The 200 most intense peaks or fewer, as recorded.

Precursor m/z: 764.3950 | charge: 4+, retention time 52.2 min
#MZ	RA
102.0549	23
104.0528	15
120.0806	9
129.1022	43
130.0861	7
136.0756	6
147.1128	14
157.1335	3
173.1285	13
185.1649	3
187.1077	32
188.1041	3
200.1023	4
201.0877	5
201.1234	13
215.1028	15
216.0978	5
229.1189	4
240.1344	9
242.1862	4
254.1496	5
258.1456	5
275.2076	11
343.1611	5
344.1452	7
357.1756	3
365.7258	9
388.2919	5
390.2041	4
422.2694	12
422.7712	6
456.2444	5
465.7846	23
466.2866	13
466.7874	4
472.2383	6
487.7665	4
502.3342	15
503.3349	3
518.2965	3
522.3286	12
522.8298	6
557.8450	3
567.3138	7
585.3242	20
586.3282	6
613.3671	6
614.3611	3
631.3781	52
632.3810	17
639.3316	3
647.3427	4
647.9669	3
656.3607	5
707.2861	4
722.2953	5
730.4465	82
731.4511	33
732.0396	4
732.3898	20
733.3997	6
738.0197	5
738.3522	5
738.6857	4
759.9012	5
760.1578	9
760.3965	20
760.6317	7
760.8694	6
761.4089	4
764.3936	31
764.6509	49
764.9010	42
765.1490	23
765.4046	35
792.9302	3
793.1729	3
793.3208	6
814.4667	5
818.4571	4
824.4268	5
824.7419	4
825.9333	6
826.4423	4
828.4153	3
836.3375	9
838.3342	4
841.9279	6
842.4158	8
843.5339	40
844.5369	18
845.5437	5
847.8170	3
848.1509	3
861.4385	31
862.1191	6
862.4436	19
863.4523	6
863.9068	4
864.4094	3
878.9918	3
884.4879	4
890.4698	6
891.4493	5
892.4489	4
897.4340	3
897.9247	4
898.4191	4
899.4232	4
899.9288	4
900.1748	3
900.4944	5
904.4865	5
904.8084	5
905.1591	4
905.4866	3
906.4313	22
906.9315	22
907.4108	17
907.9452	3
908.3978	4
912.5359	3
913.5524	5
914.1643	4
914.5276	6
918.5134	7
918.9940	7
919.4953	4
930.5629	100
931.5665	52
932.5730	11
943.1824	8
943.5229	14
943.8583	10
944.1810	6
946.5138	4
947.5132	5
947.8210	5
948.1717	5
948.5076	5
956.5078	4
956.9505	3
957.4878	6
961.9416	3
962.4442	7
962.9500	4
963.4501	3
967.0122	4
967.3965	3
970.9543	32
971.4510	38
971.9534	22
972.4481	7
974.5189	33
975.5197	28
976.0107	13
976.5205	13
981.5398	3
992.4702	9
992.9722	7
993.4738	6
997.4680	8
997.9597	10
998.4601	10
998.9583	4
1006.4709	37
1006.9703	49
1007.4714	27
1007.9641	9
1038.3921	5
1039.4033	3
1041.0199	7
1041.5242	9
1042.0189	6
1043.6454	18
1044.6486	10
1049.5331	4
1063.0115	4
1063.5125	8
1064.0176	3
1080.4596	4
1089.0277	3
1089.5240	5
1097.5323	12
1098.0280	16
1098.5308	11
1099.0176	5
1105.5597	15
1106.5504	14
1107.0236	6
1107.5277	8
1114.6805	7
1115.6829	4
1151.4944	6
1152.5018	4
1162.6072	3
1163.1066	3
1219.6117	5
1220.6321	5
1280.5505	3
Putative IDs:
1. DVEKLFELMNGKDYEEALSLVENLKK	0.90
PTMs: none
Formula: C136H220N32O45S
Calculated monoisotopic mass: 3053.5631 Da
Intensity explained: 74%
Bonds covered: 21 of 25
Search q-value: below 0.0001
Protein match: Tetratricopeptide repeat protein (Amuc_0965, B2UQR2)
Residues: 374-399
Organism: Akkermansia muciniphila
Order taken from the database: D1-V2, G11-K12, D13-E15
Peak assignments: y8 930.5629, y6 730.4465, y5 631.3781, y8 M+1 931.5665, parent^4 M+1 764.6509, b17^2 M+1 1006.9703, y1-H2O 129.1022, parent^4 M+2 764.9010, y7 843.5339, b16^2 M+1 971.4510, b17^2 1006.4709, b8 974.5189, y6 M+1 731.4511, b16^2 970.9543, a2 187.1077, parent^4 764.3936, b7 861.4385, b8 M+1 975.5197, b17^2 M+2 1007.4714, parent^4 M+3 765.1490, Imm-E 102.0549, y8^2 465.7846, b15^2 906.4313, b15^2 M+1 906.9315, b16^2 M+2 971.9534, b6 732.3898, b5 585.3242, b7 M+1 862.4436, y9 1043.6454, y7 M+1 844.5369, y5 M+1 632.3810, b19-H2O^2 M+1 1098.0280, b2 215.1028, Imm-M 104.0528, y4 502.3342, b9 1105.5597, y1 147.1128, y8^2 M+1 466.2866, int LS-CO 173.1285, b8 M+2 976.5205, int LS 201.1234, y7^2 422.2694, b19-H2O^2 1097.5323, y9^2 522.3286, b19-H2O^2 M+2 1098.5308, y2 275.2076, y8 M+2 932.5730, y9 M+1 1044.6486, b17^2 M+3 1007.9641, Imm-F 120.0806, y6^2 365.7258, int EK-H2O 240.1344, parent-H2O^4 M+1 760.1578, b17-H2O^2 997.4680, b18^2 M+1 1063.5125, b16-NH3^2 962.4442, b16^2 M+3 972.4481, y1-NH3 130.0861, b5-H2O 567.3138, b3 344.1452, y10 1114.6805, y7^2 M+1 422.7712, b8-NH3 957.4878, y5-H2O 613.3671, b6 M+1 733.3997, y9^2 M+1 522.8298, b7 M+2 863.4523, Imm-Y 136.0756, y14^2 825.9333, b5 M+1 586.3282, b4 472.2383, b10 1219.6117, int VEN 343.1611, int LVEN 456.2444, y3 388.2919, int EK 258.1456, parent-H2O^4 759.9012, y23^3 904.4865, b19^3 M+1 738.3522, y7 M+2 845.5437, int EA 201.0877, b19^3 738.0197, y10 M+1 1115.6829, b16-NH3^2 M+1 962.9500, y14^2 M+1 826.4423, b8-H2O 956.5078, b18^2 1063.0115, int LFE 390.2041, b15-NH3^2 897.9247, b8^2 487.7665, int KL 242.1862, b19^3 M+2 738.6857, int VE 229.1189, y8^2 M+2 466.7874, b15-NH3^2 M+1 898.4191, y10^2 557.8450, b16-NH3^2 M+2 963.4501, y4 M+1 503.3349, int EKLF 518.2965, b18^2 M+2 1064.0176, b16-H2O^2 961.9416, int ENL 357.1756

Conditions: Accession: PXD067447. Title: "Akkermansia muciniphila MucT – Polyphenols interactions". Biological source: Akkermansia muciniphila ATCC BAA-835. Conditions of this sample: strain: MucT (ATCC BAA-835); material: cells; medium: basal medium; treatment: vehicle control; time: 21 h. Cleavage enzyme: trypsin. Instrument: Orbitrap Exploris 480 (fragmentation by HCD).